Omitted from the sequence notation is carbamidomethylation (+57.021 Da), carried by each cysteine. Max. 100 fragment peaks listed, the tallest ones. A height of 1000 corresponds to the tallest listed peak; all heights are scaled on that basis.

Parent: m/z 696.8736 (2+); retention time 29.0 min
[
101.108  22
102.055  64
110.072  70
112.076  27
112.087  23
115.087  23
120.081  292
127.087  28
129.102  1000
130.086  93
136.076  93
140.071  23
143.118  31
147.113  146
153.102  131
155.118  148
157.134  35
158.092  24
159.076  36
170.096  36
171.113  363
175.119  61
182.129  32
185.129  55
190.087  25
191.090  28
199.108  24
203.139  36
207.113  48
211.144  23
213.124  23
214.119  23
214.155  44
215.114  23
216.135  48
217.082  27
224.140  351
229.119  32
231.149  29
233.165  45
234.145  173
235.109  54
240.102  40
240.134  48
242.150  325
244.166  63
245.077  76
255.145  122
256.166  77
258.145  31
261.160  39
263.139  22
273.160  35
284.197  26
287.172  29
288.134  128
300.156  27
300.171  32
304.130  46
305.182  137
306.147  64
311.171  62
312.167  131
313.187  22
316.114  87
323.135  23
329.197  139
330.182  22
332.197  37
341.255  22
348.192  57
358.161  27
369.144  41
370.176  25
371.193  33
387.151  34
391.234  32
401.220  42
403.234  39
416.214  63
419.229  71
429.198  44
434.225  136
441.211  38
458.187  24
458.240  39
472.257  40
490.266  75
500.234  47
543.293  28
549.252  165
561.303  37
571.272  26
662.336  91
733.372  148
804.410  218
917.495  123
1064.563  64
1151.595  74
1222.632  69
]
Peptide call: KSM[+15.9949]LLAAQQVCK (good, 90%)
Mods: oxidation on M3 | Molecular formula: C58H105N17O18S2 | Matched intensity: 25% | Bonds covered: 6 of 11 | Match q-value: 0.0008 | Stretches of unproven order: K1-S2, M3-L4, Q8-C11
Peaks accounted for: 101.108 = a(1); 129.102 = y(1)-H2O; 130.086 = y(1)-NH3; 147.113 = y(1); 199.108 = b(2)-NH3; 216.135 = b(2); 662.336 = y(5); 733.372 = y(6); 804.410 = y(7); 917.495 = y(8)

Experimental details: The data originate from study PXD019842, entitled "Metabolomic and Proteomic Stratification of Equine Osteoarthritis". The sample derives from Equus caballus. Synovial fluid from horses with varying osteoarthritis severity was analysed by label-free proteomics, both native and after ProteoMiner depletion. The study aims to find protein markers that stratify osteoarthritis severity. Conditions of this sample: material: synovial fluid; extract: ProteoMiner depleted. The proteins underwent trypsin digestion. Instrument used: Q Exactive.